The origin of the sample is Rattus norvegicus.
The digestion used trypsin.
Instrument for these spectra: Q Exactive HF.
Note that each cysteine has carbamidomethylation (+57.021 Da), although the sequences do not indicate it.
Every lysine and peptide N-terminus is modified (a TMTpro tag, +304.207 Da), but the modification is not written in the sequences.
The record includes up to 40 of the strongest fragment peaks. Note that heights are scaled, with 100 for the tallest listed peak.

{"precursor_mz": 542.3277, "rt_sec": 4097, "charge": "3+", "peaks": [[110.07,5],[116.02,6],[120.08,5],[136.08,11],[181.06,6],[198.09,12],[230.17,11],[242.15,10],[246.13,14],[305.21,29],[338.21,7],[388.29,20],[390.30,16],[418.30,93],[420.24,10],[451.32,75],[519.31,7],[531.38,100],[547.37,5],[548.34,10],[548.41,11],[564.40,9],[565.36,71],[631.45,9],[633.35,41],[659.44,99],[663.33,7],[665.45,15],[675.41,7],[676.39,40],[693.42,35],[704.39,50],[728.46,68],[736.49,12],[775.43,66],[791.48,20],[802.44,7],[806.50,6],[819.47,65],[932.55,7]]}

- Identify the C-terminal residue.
  K (lysine).

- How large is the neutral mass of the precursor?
  Applying (m/z − 1.00728) × 3 yields 1623.961 Da.

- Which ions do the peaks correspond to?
    451.32 y1 +K
  565.36 y2 +N
  693.42 y3 +Q
  806.50 y4 +L
  418.30 b1 +I
  531.38 b2 +L
  659.44 b3 +Q
  819.47 b4 +C
  932.55 b5 +L
  548.34 y2-NH3
  675.41 y3-H2O
  676.39 y3-NH3
  802.44 b4-NH3
  390.30 a1
  631.45 a3
  791.48 a4
  242.15 internal LQ
  305.21 tag ion

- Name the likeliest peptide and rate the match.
  ILQCLQNK
Confidence: 0.99

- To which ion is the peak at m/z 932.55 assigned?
  m/z 932.55 = b5; the first 5 residues (ILQCL), charge 1+.

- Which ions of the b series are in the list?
  b1, b2, b3, b4 and b5.